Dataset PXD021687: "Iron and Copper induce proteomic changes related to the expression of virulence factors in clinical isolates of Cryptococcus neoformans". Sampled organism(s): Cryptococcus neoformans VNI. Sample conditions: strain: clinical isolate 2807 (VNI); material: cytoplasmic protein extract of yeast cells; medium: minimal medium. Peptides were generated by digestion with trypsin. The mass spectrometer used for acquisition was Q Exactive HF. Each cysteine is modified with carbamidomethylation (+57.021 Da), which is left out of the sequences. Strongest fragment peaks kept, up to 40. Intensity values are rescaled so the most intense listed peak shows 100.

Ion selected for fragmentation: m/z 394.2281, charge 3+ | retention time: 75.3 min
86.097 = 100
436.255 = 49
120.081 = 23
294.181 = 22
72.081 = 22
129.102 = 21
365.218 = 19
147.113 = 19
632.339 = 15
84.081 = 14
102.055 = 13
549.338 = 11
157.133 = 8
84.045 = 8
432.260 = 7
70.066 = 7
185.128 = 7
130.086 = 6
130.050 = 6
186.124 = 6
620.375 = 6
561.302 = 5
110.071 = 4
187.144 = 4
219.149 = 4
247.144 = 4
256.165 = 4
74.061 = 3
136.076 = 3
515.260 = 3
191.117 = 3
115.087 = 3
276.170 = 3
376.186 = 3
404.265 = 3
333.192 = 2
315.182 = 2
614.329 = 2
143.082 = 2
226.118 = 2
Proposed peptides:
1) GKFVEALAAFK	0.99
Molecular formula: C57H89N13O14; Precursor mass error: -2.3 ppm; Backbone bonds with an ion: 9 of 10; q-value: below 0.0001; Observed mass: 1179.662 Da; Order not fixed by the main ion series: G1-K2
Interpreted peaks: y1+ 147.11; y1++ 74.06; y2+ 294.18; y3+ 365.22; y4+ 436.26; y5+ 549.34; y6+ 620.38; b2+ 186.12; b3+ 333.19; b4+ 432.26; b5+ 561.30; b6+ 632.34; y1-H2O+ 129.10; y1-NH3+ 130.09; y2-H2O+ 276.17; b3-H2O+ 315.18; b6-H2O+ 614.33; a4+ 404.27; internal AA-CO 115.09; internal AA 143.08; internal AL-CO 157.13; internal AL 185.13; internal FV-CO 219.15; internal FV 247.14; internal ALA 256.17; internal FVE 376.19; imm(V) 72.08; imm(E-H2O) 84.05; imm(K-NH3) 84.08; imm(L/I) 86.10; imm(E) 102.06; imm(F) 120.08